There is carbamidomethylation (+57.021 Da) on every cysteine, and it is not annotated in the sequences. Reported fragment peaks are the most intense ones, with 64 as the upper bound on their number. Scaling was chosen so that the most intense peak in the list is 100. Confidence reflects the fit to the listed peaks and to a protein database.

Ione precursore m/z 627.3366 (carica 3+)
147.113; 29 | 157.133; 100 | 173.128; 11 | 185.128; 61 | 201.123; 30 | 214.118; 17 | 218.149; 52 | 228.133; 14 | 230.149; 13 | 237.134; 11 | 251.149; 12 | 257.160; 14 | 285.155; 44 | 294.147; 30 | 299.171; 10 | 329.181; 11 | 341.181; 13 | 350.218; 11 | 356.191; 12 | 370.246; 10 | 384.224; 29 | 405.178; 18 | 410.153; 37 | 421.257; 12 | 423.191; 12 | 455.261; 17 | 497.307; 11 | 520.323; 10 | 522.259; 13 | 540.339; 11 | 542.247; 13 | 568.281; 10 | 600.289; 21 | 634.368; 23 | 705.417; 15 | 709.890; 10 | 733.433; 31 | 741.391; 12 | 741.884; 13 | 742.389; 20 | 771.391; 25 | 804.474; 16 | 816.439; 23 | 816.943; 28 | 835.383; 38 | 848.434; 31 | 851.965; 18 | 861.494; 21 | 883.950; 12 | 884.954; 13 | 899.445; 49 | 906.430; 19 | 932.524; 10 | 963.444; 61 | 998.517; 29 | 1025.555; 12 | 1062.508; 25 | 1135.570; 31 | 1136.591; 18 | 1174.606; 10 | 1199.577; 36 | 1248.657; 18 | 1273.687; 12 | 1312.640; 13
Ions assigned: 157.133 (a2) | 185.128 (b2) | 963.444 (y9) | 899.445 (y9-CH4SO) | 285.155 (internal AGGV) | 835.383 (y7) | 1199.577 (y11) | 848.434 (y17++) | 1135.570 (y11-CH4SO) | 294.147 (y2) | 998.517 (y10-CH4SO) | 147.113 (y1) | 816.943 (y17-CH4SO++ iso1) | 1062.508 (y10) | 771.391 (y7-CH4SO) | 816.439 (y17-CH4SO++) | 600.289 (y11++) | 742.389 (y14++ iso1) | 906.430 (y8) | 1248.657 (y12-CH4SO) | 851.965 (y18-CH4SO++) | 405.178 (y3-H2O) | 214.118 (internal GGV) | 228.133 (internal GVA) | 741.884 (y14++) | 230.149 (y2-CH4SO) | 542.247 (internal PSEVE) | 1312.640 (y12) | 522.259 (y4) | 883.950 (y18++) | 421.257 (internal AVIH) | 423.191 (y3) | 350.218 (internal VIH) | 299.171 (b4)
Possible sequences:
#1 LAGGVAVIHVGAPSEVEM[Oxidation]K | very strong
Mods: oxidation on M18; Chemical formula: C82H138N22O26S; Calculated mass: 1878.9873 Da; Mass error: +0.3 ppm; Intensity explained: 64%; Bonds covered: 14 of 18; Taxon: Bdellovibrio bacteriovorus; Order not fixed by the main ion series: A6-V7, P13-E15

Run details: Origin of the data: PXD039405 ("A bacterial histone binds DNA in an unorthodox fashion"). Conditions of this sample: organism: Bdellovibrio bacteriovorus; material: cells; extract: whole cell extract; method: Q Exactive, HCD, 120 min gradient. Proteins were digested with trypsin. Dissociation method: HCD.